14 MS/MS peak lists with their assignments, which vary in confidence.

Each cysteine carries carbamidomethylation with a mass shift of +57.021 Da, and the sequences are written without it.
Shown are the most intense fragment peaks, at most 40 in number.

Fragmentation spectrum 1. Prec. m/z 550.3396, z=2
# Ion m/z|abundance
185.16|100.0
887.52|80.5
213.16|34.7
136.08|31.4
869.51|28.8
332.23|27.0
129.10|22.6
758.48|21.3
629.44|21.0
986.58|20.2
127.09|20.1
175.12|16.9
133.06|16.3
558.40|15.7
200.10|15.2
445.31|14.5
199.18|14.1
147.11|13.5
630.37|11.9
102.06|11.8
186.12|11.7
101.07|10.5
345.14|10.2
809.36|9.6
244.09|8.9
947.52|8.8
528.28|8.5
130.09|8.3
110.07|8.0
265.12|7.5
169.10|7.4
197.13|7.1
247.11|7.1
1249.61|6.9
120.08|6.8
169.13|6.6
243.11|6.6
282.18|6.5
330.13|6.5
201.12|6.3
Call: unassigned

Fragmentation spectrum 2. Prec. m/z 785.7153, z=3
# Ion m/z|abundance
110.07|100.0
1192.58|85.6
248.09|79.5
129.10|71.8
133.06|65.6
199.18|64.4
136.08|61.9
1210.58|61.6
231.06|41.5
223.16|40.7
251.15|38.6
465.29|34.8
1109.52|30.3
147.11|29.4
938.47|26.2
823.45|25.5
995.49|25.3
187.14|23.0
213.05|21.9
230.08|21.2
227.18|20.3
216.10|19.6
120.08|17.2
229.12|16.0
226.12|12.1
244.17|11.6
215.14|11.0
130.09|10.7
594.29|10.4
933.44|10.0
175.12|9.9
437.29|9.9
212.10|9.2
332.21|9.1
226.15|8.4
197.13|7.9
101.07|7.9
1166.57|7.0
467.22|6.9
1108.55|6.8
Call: HLVDEPQNLIKQNCDQFEK
Assignment confidence: 45%
Other candidates: other 55%
Peak identities: 101.07 imm. Q, 110.07 imm. H, 120.08 imm. F, 129.10 y1-H2O, 130.09 y1-NH3, 147.11 y1, 223.16 a2, 251.15 b2, 332.21 b3-H2O, 467.22 b8++, 594.29 b5, 933.44 b8, 1109.52 y18++

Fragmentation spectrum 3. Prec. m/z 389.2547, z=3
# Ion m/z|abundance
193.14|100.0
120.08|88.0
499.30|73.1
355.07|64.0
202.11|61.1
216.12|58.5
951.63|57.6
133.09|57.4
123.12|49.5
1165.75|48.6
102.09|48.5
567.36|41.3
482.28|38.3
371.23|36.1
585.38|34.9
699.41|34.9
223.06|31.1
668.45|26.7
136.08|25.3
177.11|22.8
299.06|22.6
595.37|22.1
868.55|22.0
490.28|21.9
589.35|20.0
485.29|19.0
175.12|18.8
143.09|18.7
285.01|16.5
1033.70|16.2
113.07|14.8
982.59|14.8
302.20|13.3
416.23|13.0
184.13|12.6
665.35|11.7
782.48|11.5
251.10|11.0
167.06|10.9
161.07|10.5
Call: none found

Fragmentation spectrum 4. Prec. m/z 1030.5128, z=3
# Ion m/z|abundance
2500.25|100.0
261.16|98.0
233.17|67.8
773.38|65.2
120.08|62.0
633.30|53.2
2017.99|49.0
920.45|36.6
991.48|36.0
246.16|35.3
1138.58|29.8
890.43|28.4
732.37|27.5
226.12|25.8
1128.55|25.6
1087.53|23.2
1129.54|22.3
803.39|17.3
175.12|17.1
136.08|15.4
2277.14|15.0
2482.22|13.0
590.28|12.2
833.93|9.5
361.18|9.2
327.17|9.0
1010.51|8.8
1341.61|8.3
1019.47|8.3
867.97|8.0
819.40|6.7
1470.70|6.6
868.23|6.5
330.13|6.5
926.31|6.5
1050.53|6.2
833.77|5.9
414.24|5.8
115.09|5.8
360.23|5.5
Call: FLVDDPQAGVTADFITQLHAFPLSDDTR
Assignment confidence: 60%
Other candidates: other 40%
Peak identities: 120.08 imm. F, 175.12 y1, 226.12 PQ internal, 233.17 a2, 261.16 b2, 330.13 VDD internal, 360.23 b3, 590.28 b5, 803.39 y7, 1129.54 y21-NH3++, 2482.22 y23-H2O, 2500.25 y23

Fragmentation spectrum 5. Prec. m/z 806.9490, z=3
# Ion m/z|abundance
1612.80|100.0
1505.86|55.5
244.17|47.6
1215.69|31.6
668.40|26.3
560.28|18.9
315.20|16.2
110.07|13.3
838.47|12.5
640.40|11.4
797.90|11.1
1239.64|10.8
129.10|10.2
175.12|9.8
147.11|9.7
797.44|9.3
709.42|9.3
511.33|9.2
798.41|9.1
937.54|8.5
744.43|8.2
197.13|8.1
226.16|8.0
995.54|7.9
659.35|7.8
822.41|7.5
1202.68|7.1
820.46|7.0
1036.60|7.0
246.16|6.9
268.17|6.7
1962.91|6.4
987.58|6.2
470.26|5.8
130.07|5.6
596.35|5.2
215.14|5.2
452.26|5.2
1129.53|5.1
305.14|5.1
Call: unassigned

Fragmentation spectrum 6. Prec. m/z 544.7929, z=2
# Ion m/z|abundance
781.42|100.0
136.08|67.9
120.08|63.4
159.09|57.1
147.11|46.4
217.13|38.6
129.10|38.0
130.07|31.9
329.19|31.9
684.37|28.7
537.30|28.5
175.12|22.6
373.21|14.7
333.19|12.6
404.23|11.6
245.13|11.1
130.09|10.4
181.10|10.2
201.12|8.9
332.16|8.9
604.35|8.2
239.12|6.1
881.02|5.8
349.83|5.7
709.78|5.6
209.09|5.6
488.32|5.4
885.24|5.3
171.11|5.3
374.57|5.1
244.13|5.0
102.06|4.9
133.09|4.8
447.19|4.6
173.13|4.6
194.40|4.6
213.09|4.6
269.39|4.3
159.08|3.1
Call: [Gln->pyro-Glu]-QPVPFSGVFK
Assignment confidence: 85%
Other candidates: other 15%
Peak identities: 120.08 imm. F, 129.10 y1-H2O, 130.09 y1-NH3, 147.11 y1, 181.10 a2, 209.09 b2, 244.13 SGV internal, 332.16 PFS internal, 537.30 y5, 684.37 y6, 781.42 y7

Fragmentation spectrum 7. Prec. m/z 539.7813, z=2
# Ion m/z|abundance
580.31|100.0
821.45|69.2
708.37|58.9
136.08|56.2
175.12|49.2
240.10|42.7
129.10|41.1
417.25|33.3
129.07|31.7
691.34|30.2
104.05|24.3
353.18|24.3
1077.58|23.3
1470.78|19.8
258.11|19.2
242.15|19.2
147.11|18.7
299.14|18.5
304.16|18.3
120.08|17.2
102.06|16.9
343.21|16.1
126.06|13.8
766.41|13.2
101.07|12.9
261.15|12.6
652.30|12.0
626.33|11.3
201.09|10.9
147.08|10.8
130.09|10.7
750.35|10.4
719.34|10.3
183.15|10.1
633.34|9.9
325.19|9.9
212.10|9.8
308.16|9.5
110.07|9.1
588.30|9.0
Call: EQLQYLER
Assignment confidence: 99%
Other candidates: nothing close
Peak identities: 101.07 imm. Q, 102.06 a1, 136.08 imm. Y, 175.12 y1, 240.10 b2-H2O, 242.15 QL internal, 258.11 b2, 304.16 y2, 353.18 b3-H2O, 417.25 y3, 580.31 y4, 691.34 y5-NH3, 708.37 y5, 821.45 y6

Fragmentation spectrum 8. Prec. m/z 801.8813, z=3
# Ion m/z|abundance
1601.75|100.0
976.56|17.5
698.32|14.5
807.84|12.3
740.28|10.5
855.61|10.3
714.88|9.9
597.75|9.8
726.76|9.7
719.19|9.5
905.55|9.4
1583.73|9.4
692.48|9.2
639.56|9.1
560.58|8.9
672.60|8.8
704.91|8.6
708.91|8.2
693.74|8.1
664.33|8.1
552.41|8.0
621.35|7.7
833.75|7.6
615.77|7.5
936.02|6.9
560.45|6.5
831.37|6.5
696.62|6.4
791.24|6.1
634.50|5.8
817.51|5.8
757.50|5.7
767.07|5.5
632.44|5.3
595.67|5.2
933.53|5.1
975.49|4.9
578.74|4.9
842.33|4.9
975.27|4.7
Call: no confident match

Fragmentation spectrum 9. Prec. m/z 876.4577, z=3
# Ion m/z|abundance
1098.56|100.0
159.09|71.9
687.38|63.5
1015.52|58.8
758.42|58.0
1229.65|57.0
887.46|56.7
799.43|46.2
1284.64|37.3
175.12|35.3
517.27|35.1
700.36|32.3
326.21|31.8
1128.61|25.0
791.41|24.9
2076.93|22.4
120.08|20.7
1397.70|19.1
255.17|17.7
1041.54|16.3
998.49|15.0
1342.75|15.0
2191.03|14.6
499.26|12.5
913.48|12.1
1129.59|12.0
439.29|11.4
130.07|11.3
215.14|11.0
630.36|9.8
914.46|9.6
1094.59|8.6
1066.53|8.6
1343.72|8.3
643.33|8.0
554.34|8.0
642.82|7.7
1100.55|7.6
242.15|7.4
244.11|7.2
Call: RVEESVVNQGWITLQEAGINLDR isolated at M+1
Assignment confidence: 90%
Other candidates: nothing close
Peak identities: 159.09 imm. W, 175.12 y1, 215.14 IT internal, 242.15 LQ internal, 244.11 GW internal, 517.27 y4, 630.36 y5, 642.82 b11++, 643.33 b11++ isotope, 687.38 y6, 700.36 b6, 758.42 y7, 799.43 b7, 887.46 y8, 913.48 b8, 914.46 y16++, 998.49 y9-NH3, 1015.52 y9, 1041.54 b9, 1098.56 b10, 1128.61 y10, 1229.65 y11, 1284.64 b11, 1342.75 y12

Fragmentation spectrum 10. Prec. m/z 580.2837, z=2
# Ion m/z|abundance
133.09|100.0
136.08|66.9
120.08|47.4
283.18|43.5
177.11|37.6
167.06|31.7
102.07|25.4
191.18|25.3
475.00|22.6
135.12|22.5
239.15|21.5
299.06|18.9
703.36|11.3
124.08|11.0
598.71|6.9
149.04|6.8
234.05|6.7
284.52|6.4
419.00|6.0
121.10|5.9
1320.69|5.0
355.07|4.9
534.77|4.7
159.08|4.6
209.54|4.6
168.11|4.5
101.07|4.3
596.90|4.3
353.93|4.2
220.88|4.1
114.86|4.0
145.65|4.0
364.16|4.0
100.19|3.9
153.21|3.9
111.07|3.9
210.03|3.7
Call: unassigned

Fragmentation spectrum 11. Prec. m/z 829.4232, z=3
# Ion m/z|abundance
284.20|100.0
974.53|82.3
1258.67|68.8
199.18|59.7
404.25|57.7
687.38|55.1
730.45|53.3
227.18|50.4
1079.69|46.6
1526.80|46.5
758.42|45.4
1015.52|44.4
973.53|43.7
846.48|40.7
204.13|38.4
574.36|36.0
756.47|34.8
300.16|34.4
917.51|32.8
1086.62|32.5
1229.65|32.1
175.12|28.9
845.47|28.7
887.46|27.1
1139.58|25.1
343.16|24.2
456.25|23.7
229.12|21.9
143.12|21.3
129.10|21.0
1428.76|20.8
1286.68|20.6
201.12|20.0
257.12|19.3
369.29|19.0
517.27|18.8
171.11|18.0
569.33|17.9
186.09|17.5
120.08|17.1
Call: no reliable match

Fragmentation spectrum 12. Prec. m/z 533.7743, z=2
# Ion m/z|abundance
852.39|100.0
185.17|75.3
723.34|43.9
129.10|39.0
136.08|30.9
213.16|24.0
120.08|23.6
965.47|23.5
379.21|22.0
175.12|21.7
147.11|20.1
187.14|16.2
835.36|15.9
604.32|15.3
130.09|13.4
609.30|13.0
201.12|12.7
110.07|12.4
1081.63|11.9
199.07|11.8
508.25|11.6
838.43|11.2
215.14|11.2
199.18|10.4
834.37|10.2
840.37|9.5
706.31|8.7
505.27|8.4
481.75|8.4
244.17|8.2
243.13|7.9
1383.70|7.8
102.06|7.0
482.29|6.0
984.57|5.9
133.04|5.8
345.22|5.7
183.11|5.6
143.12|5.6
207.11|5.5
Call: EVSFVSSSPK
Assignment confidence: 90%
Other candidates: nothing close
Peak identities: 102.06 a1, 120.08 imm. F, 129.10 y1-H2O, 130.09 y1-NH3, 147.11 y1, 201.12 a2, 244.17 y2, 505.27 y5, 604.32 y6, 838.43 y8

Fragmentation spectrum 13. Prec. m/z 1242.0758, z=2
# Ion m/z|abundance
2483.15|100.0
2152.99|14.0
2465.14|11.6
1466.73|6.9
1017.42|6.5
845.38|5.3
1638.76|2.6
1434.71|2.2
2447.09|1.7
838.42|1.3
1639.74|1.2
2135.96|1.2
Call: unassigned

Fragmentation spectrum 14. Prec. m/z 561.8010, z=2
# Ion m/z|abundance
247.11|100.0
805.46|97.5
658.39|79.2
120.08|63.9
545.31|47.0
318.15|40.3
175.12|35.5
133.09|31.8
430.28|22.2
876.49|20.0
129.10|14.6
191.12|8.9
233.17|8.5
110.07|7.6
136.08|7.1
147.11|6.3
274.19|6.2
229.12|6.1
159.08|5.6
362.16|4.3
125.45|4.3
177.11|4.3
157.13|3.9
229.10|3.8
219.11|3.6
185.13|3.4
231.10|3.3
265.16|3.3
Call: unidentified

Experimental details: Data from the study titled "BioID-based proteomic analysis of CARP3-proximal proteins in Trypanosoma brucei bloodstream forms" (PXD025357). The material is from Trypanosoma brucei. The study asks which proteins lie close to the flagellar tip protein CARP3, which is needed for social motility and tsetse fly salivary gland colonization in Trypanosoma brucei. Protease: trypsin. Spectra were acquired on Q Exactive. Multiply charged fragments may be listed at their singly charged m/z, since the data were charge-deconvoluted.